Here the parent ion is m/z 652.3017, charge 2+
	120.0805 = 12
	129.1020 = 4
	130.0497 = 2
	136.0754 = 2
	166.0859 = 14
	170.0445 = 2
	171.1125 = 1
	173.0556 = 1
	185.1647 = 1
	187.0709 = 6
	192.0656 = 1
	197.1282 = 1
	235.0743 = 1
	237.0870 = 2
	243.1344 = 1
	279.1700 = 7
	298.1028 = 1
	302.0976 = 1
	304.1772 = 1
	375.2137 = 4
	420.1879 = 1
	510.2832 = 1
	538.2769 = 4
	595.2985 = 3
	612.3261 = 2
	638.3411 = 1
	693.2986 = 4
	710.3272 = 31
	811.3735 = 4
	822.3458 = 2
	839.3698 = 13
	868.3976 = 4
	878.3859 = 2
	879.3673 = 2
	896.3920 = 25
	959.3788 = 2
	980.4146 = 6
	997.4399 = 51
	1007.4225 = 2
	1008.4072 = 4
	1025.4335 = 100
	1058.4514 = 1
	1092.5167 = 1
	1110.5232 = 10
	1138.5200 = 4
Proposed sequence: RFAYGDEGEIF - 0.99
PTMs: none
Precursor mass error: +0.6 ppm
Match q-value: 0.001
Protein's organism: Caenorhabditis elegans
Stretches of unproven order: R1-F2
Peak identities: y1+ 166.0859, y2+ 279.1700, b2+ 304.1772, b3+ 375.2137, b4+ 538.2769, b5+ 595.2985, b6+ 710.3272, b7+ 839.3698, b7++ 420.1879, b8+ 896.3920, b9+ 1025.4335, b10+ 1138.5200, b6-NH3+ 693.2986, b7-NH3+ 822.3458, b8-H2O+ 878.3859, b8-NH3+ 879.3673, b9-H2O+ 1007.4225, b9-NH3+ 1008.4072, a4+ 510.2832, a7+ 811.3735, a8+ 868.3976, a9+ 997.4399, a10+ 1110.5232, GD internal 173.0556, EG internal 187.0709, EI internal 243.1344, GDE internal 302.0976, imm(F) 120.0805, imm(Y) 136.0754

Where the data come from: The sample material stems from Caenorhabditis elegans. Conditions of this sample: strain: syp-4::ha(ie29); gfp::cosa-1(meIs8); genotype: HA-tagged SYP-4, GFP-tagged COSA-1; material: meiotic nuclei from germline; time: young adult (48 hours after L1); medium: peptone-enriched nematode growth medium with E. coli OP50; treatment: bait: anti-HA antibody (SYP-4::HA); extract: anti-HA immunoprecipitation, in-gel digestion. Cleavage enzyme: chymotrypsin.